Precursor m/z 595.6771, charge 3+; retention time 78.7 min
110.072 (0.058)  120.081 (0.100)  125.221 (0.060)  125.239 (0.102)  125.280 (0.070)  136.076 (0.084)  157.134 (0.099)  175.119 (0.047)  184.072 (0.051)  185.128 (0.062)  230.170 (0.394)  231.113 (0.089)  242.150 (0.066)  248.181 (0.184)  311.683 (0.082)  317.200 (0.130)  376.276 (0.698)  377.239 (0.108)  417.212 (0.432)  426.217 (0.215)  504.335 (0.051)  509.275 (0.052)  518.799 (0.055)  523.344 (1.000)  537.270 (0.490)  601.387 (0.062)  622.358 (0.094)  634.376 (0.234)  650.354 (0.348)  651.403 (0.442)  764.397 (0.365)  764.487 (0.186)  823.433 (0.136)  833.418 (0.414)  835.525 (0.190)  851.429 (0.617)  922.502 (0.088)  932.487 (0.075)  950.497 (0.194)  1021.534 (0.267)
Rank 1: [+229.1629]-FC[+57.0215]INSVALQFK[+229.1629], near certain
Share of listed intensity explained: 79%; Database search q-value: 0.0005; Protein: Peptide-methionine (R)-S-oxide reductase (msrb2, A0A8C4ZAX5); Measured neutral mass: 1784.009 Da; Residues whose order the peaks leave open: none
Assignments: y1 (376.276); y2 (523.344); y3 (651.403); y4 (764.487); y5 (835.525); b1 (377.239); b2 (537.270); b3 (650.354); b4 (764.397); b5 (851.429); b6 (950.497); b7 (1021.534); y3-NH3 (634.376); b5-H2O (833.418); b6-H2O (932.487); a2 (509.275); a3 (622.358); a5 (823.433); a6 (922.502); int(AL-CO) (157.134); int(AL) (185.128); int(LQ) (242.150); immonium F (120.081); whole tag (230.170)

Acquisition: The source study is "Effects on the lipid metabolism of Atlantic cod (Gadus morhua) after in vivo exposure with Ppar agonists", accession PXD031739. The analysed material came from Gadus morhua. Juvenile male Atlantic cod were injected with the Ppar agonists WY-14,643 or GW501516 at low and high dose, or with solvent control. Liver proteomics with TMT 10-plex labelling was used to study effects on lipid metabolism. Proteins were cut into peptides with trypsin. Data were collected with HCD fragmentation on Q Exactive.